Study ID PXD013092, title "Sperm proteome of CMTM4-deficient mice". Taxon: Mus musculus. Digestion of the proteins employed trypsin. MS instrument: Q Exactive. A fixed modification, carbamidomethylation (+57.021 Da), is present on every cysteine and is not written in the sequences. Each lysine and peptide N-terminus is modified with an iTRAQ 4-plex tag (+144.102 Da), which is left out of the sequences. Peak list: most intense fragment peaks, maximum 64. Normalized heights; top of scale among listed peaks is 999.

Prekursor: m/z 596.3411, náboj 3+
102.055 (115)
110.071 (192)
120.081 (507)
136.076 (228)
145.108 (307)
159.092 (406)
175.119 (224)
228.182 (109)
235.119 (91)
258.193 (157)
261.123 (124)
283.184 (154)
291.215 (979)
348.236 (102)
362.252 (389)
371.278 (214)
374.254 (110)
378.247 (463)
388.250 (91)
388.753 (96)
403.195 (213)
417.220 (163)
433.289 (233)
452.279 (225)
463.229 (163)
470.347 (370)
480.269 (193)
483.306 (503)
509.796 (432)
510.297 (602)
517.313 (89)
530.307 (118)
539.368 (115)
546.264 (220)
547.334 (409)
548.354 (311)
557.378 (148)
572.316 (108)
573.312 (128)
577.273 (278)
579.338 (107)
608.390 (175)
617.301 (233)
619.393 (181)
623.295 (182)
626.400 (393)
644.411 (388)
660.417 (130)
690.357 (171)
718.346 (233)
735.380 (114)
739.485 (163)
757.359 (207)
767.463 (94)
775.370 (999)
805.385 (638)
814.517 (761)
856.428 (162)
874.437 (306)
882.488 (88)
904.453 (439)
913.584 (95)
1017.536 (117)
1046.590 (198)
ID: LLVSSIGVVGTAEQNR (high, 99%)
Molecular formula: C74[13C]3H135N22[15N]O25; Calculated mass: 1786.0070 Da; Matched intensity: 37%; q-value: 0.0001; Residues the ladder does not order: I6-G7, Q14-N15
Fragment ions: immonium E at 102.055; tag ion at 145.108; y1 at 175.119; b1 at 258.193; b2 at 371.278; y3 at 417.220; b3 at 470.347; b4-H2O at 539.368; y4 at 546.264; b4 at 557.378; y11 2+ at 572.316; y5 at 617.301; b5-H2O at 626.400; b5 at 644.411; y6 at 718.346; b6-H2O at 739.485; y7-H2O at 757.359; y7 at 775.370; b7 at 814.517; y8-H2O at 856.428; y8 at 874.437; b8 at 913.584